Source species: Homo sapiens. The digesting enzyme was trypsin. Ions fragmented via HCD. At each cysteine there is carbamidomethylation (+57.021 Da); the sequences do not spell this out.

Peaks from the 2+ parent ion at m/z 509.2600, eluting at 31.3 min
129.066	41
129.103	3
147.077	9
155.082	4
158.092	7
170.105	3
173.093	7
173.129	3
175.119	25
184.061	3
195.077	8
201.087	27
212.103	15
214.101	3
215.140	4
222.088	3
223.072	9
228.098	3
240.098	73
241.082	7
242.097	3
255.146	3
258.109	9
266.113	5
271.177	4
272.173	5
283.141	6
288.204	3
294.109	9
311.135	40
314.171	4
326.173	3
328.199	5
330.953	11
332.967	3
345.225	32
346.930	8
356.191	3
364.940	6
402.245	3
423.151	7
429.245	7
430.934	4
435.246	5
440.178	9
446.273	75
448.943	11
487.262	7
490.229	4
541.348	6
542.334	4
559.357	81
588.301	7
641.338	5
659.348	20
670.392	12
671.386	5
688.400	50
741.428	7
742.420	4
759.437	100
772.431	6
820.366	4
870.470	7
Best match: EQAELTGLR selected as M+1 - fairly high
Mods: none; Calculated monoisotopic mass: 1015.5298 Da; Explained intensity: 70%; Backbone bonds with an ion: 7 of 8; Measured neutral mass: 1016.505 Da (M+1 peak); Order not shown by the fragments: E1-Q2
Matched peaks:
y7	759.437
y5	559.357
y4	446.273
b2-H2O	240.098
y6	688.400
b3-H2O	311.135
y3	345.225
internal AE	201.087
y1	175.119
y6-H2O	670.392
b4-H2O	440.178
b2	258.109
y7-H2O	741.428
y8-NH3	870.470
internal AE-CO	173.093
b2-NH3	241.082
y4-NH3	429.245
y1-NH3	158.092
y5-H2O	541.348
y3-NH3	328.199
y8-H2O(2+)	435.246
y2-NH3	271.177
internal LT	215.140
internal AEL	314.171
y5-NH3	542.334
y2	288.204